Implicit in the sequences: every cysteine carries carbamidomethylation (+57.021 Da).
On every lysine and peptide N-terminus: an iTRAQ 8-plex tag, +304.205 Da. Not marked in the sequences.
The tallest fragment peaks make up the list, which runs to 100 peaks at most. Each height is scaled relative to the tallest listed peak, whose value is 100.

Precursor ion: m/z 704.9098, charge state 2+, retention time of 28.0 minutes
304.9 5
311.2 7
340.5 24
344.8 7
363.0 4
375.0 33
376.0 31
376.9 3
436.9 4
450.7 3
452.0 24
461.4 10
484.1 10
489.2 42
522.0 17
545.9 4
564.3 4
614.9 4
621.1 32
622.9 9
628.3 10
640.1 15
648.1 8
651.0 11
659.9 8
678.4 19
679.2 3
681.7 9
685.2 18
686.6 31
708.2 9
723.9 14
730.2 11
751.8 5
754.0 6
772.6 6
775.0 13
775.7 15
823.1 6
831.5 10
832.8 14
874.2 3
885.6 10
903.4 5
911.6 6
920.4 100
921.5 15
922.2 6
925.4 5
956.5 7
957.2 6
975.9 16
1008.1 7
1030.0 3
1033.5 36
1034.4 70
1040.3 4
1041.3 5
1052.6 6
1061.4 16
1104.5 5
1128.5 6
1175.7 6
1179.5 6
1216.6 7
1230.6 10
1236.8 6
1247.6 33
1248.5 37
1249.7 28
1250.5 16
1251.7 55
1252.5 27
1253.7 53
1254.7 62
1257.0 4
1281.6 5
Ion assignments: y3 +SIR at 375.0, y8 at 920.4, y9 +L at 1033.5, b2 +AL at 489.2, b4 +PV at 685.2, b7 +SFD at 1034.4, y8-NH3 at 903.4, b9-H2O at 1216.6, y8 isotope at 921.5
Possible identities: {"ALPVSFDSIR": 0.98}
PTMs: only the fixed ones; Molecular formula: C57[13C]7H105N16[15N]O18; Theoretical neutral mass: 1407.8029 Da; Precursor mass error: +1.5 ppm; Intensity explained: 27%; Backbone bonds with an ion: 4 of 9; Protein's organism: Saccharomyces cerevisiae; Precursor neutral mass: 1407.805 Da; Residues whose order the peaks leave open: P3-V4, S5-D7, S8-R10

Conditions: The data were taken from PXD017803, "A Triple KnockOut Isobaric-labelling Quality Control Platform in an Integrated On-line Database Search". Sample species: Saccharomyces cerevisiae. Digestion enzyme: trypsin. Note that fragmentation was by CID. Fragment m/z values are accurate only to about 0.5.